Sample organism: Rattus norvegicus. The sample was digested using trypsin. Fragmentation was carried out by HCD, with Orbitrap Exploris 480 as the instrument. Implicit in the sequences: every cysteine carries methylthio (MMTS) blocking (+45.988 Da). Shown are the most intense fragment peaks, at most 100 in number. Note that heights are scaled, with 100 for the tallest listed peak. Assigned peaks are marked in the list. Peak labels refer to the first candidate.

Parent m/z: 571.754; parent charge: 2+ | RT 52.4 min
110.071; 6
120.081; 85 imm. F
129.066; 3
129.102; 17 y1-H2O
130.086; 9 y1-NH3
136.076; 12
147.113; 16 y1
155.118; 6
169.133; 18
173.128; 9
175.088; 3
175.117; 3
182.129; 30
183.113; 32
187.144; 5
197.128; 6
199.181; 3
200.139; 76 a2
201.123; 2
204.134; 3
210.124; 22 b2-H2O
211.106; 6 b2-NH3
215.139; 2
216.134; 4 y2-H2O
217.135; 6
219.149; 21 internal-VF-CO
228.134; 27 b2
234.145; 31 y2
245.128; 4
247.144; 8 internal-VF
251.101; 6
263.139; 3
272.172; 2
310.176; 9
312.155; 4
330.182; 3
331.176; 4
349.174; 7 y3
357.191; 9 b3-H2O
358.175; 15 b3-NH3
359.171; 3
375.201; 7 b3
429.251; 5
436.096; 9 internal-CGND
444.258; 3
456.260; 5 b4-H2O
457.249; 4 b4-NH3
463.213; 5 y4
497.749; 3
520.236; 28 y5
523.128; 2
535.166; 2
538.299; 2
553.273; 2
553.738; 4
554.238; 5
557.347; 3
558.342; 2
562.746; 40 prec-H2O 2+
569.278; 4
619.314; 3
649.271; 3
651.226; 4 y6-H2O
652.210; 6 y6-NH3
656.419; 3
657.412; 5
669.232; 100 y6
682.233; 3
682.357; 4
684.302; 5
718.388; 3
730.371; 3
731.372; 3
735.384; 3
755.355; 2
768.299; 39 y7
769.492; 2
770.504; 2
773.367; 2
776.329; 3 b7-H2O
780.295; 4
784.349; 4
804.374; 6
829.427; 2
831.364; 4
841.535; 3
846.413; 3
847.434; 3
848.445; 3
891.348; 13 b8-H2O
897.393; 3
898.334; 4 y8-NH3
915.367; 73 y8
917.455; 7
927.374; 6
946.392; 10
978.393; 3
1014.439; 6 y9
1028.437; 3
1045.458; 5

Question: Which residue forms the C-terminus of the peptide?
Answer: That is lysine (K).

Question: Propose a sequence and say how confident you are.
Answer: {"QVFVCGNDSK": "very strong"}

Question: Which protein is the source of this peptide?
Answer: Metalloreductase STEAP4 (Steap4, Q4V8K1), residues 152 to 161.